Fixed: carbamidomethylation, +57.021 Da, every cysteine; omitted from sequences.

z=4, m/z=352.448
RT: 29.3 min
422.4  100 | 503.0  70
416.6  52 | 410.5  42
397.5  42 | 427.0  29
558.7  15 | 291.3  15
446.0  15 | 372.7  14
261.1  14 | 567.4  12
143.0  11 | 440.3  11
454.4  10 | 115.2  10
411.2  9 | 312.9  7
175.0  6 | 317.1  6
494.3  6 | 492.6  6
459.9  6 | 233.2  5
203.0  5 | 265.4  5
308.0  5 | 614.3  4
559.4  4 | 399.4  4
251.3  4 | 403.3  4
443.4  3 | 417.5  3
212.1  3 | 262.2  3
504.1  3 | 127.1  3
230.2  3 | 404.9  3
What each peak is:
ion	m/z
y1	175.0
y4(2+)	291.3
y6(2+)	397.5
y7(2+)	454.4
y8(2+)	503.0
y9(2+)	567.4
y10(3+)	422.4
b2	143.0
b4	403.3
b6	614.3
a2	115.2
y11(3+) or y7-NH3(2+)	446.0
Plausible peptides:
1. AAMEPNVIHIRR: 99%
Modifications: none; Molecular formula: C60H103N21O16S; Theoretical neutral mass: 1405.7612 Da; Intensity explained: 52%; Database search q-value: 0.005

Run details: The biological material was derived from Sus scrofa domesticus. Sample details: strain: Pietrain; material: ejaculated spermatozoa; health: mature fertile; fraction: gel band 3; extract: SDS extraction, SDS-PAGE in-gel tryptic digest. Digestion enzyme: trypsin. MS/MS on LTQ Orbitrap Velos, fragmentation by CID. Fragments were measured at unit resolution, so match them within 0.5 m/z.